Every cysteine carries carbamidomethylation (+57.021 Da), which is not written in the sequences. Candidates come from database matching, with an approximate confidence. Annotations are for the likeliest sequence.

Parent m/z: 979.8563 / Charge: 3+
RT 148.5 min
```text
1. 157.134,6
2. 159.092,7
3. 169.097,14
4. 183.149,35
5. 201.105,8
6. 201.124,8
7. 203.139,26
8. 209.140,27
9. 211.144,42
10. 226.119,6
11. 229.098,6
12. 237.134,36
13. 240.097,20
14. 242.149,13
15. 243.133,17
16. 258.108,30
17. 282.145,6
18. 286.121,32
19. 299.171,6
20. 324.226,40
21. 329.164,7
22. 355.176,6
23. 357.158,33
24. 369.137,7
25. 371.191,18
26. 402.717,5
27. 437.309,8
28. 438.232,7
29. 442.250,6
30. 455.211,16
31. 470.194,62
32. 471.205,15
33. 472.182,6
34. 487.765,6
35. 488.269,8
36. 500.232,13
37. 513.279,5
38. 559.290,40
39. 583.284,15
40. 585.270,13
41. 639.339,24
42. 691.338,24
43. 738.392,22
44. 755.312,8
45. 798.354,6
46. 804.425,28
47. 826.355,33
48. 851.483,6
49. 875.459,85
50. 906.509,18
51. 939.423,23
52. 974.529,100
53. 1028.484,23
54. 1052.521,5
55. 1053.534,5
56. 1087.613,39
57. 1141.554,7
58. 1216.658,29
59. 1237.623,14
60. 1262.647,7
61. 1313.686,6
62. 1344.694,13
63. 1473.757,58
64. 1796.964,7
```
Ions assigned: b2 243.133 | b6-H2O 639.339 | b7 804.425 | b8 875.459 | b9 974.529 | b10 1087.613
Ranked matches:
- EITLEAFAVIVTQMLALSLGISYDDPK - 0.60
Precursor neutral mass: 2936.547 Da

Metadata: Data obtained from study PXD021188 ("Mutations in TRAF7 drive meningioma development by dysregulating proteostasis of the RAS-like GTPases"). Sampled organism(s): Homo sapiens. Sample conditions: material: primary meningeal cells; extract: tryptic digest, total proteome. Proteins were digested with trypsin. Data were collected on Q Exactive HF.